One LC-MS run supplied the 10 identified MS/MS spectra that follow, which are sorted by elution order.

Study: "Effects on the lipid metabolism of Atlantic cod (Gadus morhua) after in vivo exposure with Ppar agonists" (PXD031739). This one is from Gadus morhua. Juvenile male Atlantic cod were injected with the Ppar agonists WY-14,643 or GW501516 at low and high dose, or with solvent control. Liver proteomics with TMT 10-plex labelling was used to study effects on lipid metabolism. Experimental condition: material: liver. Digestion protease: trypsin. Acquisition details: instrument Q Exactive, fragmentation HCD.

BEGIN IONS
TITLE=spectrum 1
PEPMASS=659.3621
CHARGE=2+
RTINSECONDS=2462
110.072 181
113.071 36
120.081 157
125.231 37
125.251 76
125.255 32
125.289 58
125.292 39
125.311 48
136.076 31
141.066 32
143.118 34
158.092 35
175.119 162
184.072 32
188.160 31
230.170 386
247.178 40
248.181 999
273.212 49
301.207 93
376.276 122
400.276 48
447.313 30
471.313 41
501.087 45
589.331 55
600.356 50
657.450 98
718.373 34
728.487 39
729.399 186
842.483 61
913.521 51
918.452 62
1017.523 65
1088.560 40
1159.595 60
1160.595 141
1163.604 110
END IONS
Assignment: (tmt)-AVAEELATER
ID confidence: 99%
Molecular formula: C53[13C]4H97N14[15N]O20
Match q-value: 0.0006
Peak annotations: 158.092 = y(1)-NH3, 175.119 = y(1), 230.170 = whole tag, 273.212 = a(1), 301.207 = b(1), 400.276 = b(2), 471.313 = b(3), 589.331 = y(5), 600.356 = b(4), 718.373 = y(6), 729.399 = b(5), 842.483 = b(6), 913.521 = b(7), 918.452 = y(8), 1017.523 = y(9)

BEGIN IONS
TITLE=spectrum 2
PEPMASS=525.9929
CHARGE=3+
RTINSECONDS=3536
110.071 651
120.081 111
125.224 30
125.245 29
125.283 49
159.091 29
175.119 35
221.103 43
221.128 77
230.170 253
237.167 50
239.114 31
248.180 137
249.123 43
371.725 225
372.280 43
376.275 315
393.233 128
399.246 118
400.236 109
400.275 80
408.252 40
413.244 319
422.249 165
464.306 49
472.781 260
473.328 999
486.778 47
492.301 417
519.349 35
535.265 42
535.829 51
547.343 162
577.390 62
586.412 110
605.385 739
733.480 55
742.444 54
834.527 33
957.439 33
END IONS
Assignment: (tmt)-YVIHTFLPK(tmt)
ID confidence: 99%
Molecular formula: C72[13C]8H124N14[15N]2O16
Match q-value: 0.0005
Peak annotations: 110.071 = immonium H, 120.081 = immonium F, 221.103 = int(HT-H2O), 221.128 = int(TF-CO), 230.170 = whole tag, 237.167 = y(2)^2+, 239.114 = int(HT), 249.123 = int(TF), 371.725 = b(4)^2+, 376.275 = y(1), 393.233 = b(1), 413.244 = b(5)-H2O^2+, 422.249 = b(5)^2+, 464.306 = a(2), 473.328 = y(2), 486.778 = b(6)-H2O^2+, 492.301 = b(2), 577.390 = a(3), 586.412 = y(3), 605.385 = b(3), 733.480 = y(4), 742.444 = b(4), 834.527 = y(5)

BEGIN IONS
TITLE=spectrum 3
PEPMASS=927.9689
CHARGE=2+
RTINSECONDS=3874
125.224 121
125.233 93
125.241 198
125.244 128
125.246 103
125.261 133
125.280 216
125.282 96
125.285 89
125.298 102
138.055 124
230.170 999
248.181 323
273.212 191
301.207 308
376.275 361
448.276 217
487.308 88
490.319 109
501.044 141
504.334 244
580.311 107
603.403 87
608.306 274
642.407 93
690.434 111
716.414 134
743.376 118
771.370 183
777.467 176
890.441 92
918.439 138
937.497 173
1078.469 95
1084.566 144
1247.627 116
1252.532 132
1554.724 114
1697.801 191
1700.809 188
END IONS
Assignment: (tmt)-AFC(cam)YFC(cam)SSVQK(tmt)
ID confidence: 99%
Molecular formula: C78[13C]8H129N17[15N]2O22S2
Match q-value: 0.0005
Peak annotations: 230.170 = whole tag, 273.212 = a(1), 301.207 = b(1), 376.275 = y(1), 448.276 = b(2), 487.308 = y(2)-NH3, 504.334 = y(2), 580.311 = a(3), 603.403 = y(3), 608.306 = b(3), 690.434 = y(4), 743.376 = a(4), 771.370 = b(4), 777.467 = y(5), 890.441 = a(5), 918.439 = b(5), 937.497 = y(6), 1078.469 = b(6), 1084.566 = y(7), 1247.627 = y(8), 1252.532 = b(8), 1554.724 = y(10)

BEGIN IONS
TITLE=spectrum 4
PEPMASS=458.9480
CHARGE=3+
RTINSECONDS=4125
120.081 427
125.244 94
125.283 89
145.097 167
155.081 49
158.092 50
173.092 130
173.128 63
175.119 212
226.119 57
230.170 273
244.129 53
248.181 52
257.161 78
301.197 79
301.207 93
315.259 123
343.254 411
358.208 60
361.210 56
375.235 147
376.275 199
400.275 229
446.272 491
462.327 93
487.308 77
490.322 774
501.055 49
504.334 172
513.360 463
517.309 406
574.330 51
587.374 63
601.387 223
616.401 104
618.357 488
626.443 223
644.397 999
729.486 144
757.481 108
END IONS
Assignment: (tmt)-LFPGITAATVR
ID confidence: 99%
Molecular formula: C61[13C]4H108N15[15N]O16
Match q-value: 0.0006
Peak annotations: 120.081 = immonium F, 145.097 = int(TA-CO), 155.081 = int(PG), 158.092 = y(1)-NH3, 173.092 = int(TA), 175.119 = y(1), 226.119 = int(TAA-H2O), 230.170 = whole tag, 244.129 = int(TAA), 257.161 = y(2)-NH3, 315.259 = a(1), 343.254 = b(1), 358.208 = y(3)-NH3, 375.235 = y(3), 446.272 = y(4), 462.327 = a(2), 490.322 = b(2), 517.309 = y(5), 587.374 = b(3), 616.401 = a(4), 618.357 = y(6), 644.397 = b(4), 729.486 = a(5), 757.481 = b(5)

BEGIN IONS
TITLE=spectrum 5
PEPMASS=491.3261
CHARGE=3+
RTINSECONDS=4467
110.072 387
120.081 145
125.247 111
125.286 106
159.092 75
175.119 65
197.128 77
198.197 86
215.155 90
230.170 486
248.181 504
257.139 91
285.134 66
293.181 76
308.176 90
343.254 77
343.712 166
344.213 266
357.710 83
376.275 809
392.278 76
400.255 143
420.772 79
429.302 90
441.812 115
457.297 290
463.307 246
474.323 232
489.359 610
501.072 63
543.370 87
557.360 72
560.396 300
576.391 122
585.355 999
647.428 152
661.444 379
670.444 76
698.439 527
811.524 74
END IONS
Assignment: (tmt)-NIQLLTALK(tmt)
ID confidence: 99%
Molecular formula: C62[13C]8H124N14[15N]2O17
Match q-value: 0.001
Peak annotations: 230.170 = whole tag, 344.213 = b(1), 376.275 = y(1), 429.302 = a(2), 457.297 = b(2), 489.359 = y(2), 543.370 = y(3)-NH3, 557.360 = a(3), 560.396 = y(3), 585.355 = b(3), 661.444 = y(4), 670.444 = a(4), 698.439 = b(4), 811.524 = b(5)

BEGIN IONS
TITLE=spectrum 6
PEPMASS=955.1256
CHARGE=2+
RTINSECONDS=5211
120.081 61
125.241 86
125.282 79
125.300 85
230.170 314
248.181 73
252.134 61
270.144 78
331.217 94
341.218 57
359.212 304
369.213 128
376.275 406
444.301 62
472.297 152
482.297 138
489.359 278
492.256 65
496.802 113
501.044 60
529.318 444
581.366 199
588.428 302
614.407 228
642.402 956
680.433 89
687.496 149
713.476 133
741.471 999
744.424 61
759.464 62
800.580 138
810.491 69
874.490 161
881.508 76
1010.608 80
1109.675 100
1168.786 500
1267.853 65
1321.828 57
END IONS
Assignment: (tmt)-ELGLVPTAVLVVIK(tmt)
ID confidence: 99%
Molecular formula: C85[13C]8H163N17[15N]2O22
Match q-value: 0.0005
Peak annotations: 230.170 = whole tag, 252.134 = int(PTA-H2O), 270.144 = int(PTA), 331.217 = a(1), 359.212 = b(1), 369.213 = int(VPTA), 376.275 = y(1), 444.301 = a(2), 472.297 = b(2), 482.297 = int(PTAVL), 489.359 = y(2), 529.318 = b(3), 581.366 = int(PTAVLV), 588.428 = y(3), 614.407 = a(4), 642.402 = b(4), 687.496 = y(4), 713.476 = a(5), 741.471 = b(5), 800.580 = y(5), 1010.608 = b(8), 1109.675 = b(9), 1168.786 = y(9), 1267.853 = y(10), 1321.828 = b(11)

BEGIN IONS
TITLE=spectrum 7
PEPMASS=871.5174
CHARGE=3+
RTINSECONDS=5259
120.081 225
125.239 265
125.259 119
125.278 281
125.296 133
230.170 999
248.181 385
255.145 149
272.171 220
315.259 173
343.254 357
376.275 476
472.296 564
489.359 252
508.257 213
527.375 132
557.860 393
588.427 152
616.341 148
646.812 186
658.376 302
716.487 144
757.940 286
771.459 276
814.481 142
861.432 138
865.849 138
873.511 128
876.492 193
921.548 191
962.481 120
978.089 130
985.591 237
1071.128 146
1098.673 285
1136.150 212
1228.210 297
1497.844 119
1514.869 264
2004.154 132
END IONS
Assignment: (tmt)-LEWLTLLPSTDRLEQVLK(tmt)
ID confidence: 99%
Molecular formula: C115[13C]8H204N26[15N]2O33
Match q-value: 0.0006
Peak annotations: 230.170 = whole tag, 315.259 = a(1), 343.254 = b(1), 376.275 = y(1), 472.296 = b(2), 489.359 = y(2), 557.860 = y(7)^2+, 588.427 = y(3), 658.376 = b(3), 716.487 = y(4), 757.940 = y(11)^2+, 771.459 = b(4), 814.481 = y(12)^2+, 865.849 = parent-NH3^3+, 921.548 = y(14)^2+, 978.089 = y(15)^2+, 985.591 = b(6), 1071.128 = y(16)^2+, 1098.673 = b(7), 1497.844 = y(11)-NH3, 1514.869 = y(11)

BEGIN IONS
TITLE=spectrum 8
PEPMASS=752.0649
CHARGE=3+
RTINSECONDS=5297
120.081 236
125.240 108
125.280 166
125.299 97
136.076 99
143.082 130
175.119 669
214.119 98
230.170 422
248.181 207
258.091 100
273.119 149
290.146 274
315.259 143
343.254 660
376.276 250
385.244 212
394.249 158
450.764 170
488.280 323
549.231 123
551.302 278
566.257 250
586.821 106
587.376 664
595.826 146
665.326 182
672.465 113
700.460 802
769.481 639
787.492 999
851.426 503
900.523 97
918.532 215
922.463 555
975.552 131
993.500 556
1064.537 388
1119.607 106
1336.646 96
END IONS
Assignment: (tmt)-LPFLSMGSGAAAAVSVFEDR
ID confidence: 99%
Molecular formula: C98[13C]4H161N24[15N]O30S
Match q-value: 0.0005
Peak annotations: 120.081 = immonium F, 143.082 = int(AA), 175.119 = y(1), 214.119 = int(AAA), 230.170 = whole tag, 273.119 = y(2)-NH3, 290.146 = y(2), 315.259 = a(1), 343.254 = b(1), 549.231 = y(4)-NH3, 566.257 = y(4), 587.376 = b(3), 665.326 = y(5), 672.465 = a(4), 700.460 = b(4), 769.481 = b(5)-H2O, 787.492 = b(5), 851.426 = y(7), 900.523 = b(6)-H2O, 918.532 = b(6), 922.463 = y(8), 975.552 = b(7), 993.500 = y(9), 1064.537 = y(10), 1119.607 = b(9), 1336.646 = y(14)

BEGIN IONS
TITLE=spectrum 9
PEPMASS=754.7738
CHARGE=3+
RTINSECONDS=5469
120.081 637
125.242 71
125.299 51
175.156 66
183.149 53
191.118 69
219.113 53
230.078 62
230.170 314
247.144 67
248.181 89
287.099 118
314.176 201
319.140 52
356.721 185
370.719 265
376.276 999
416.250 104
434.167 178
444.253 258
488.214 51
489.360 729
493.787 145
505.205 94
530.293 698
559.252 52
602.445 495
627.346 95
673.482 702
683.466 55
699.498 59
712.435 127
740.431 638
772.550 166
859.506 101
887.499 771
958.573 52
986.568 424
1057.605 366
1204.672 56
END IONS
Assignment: (tmt)-WNPIFVAFGNDVALIK(tmt)
ID confidence: 99%
Molecular formula: C104[13C]8H170N22[15N]2O25
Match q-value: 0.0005
Peak annotations: 120.081 = immonium F, 191.118 = int(AF-CO), 219.113 = int(AF), 230.078 = int(ND), 230.170 = whole tag, 247.144 = int(FV), 287.099 = int(GND), 319.140 = int(FGN), 376.276 = y(1), 416.250 = b(1), 434.167 = int(FGND), 489.360 = y(2), 530.293 = b(2), 602.445 = y(3), 627.346 = b(3), 673.482 = y(4), 712.435 = a(4), 740.431 = b(4), 772.550 = y(5), 859.506 = a(5), 887.499 = b(5), 958.573 = a(6), 986.568 = b(6), 1057.605 = b(7), 1204.672 = b(8)

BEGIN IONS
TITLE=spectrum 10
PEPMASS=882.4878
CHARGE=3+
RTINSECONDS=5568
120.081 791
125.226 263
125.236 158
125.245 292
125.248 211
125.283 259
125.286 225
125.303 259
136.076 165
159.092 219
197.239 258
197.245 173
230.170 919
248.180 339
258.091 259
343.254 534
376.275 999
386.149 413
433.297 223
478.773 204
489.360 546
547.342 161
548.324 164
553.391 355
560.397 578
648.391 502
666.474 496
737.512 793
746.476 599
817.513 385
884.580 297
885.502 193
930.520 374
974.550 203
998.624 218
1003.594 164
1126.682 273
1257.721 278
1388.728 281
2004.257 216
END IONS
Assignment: (tmt)-LPLLAFNQMPC(cam)QWAWALK(tmt)
ID confidence: 99%
Molecular formula: C120[13C]8H195N27[15N]2O27S2
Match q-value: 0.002
Peak annotations: 120.081 = immonium F, 159.092 = immonium W, 230.170 = whole tag, 258.091 = int(PC(cam)), 343.254 = b(1), 376.275 = y(1), 386.149 = int(PC(cam)Q), 489.360 = y(2), 553.391 = b(3), 560.397 = y(3), 666.474 = b(4), 737.512 = b(5), 746.476 = y(4), 817.513 = y(5), 884.580 = b(6), 998.624 = b(7), 1003.594 = y(6), 1126.682 = b(8), 1257.721 = b(9), 1388.728 = y(9)